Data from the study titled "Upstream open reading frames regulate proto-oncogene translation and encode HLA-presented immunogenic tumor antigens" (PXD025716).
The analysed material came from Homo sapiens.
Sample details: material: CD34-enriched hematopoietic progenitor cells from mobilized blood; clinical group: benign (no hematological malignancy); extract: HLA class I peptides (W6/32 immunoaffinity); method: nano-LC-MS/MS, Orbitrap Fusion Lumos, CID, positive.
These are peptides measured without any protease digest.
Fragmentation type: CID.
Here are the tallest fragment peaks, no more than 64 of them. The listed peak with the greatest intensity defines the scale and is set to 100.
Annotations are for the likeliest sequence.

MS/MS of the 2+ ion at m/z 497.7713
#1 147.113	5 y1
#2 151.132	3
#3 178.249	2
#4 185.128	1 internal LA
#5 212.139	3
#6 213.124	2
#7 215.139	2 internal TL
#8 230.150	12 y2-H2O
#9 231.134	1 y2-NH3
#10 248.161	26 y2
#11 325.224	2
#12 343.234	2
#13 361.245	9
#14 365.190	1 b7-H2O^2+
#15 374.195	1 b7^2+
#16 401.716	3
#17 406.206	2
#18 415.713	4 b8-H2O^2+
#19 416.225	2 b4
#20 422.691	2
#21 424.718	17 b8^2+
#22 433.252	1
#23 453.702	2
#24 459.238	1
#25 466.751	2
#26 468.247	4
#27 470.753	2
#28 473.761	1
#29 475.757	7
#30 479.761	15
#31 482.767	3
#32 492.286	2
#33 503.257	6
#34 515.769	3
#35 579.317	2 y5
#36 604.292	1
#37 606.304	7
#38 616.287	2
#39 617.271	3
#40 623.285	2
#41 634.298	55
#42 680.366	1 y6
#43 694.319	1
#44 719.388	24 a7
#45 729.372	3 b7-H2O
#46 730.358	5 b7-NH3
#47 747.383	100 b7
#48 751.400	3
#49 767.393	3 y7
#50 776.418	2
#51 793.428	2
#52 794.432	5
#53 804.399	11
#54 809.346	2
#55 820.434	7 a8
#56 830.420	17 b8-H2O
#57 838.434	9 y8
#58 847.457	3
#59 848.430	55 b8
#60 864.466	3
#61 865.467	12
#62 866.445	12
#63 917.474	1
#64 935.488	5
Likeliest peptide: RASTLAM(ox)TK [high, 99%]
Molecular formula: C40H75N13O14S | Share of listed intensity explained: 59% | Bond coverage: 6 of 8 | Observed mass: 993.528 Da | Residues whose order the peaks leave open: L5-M7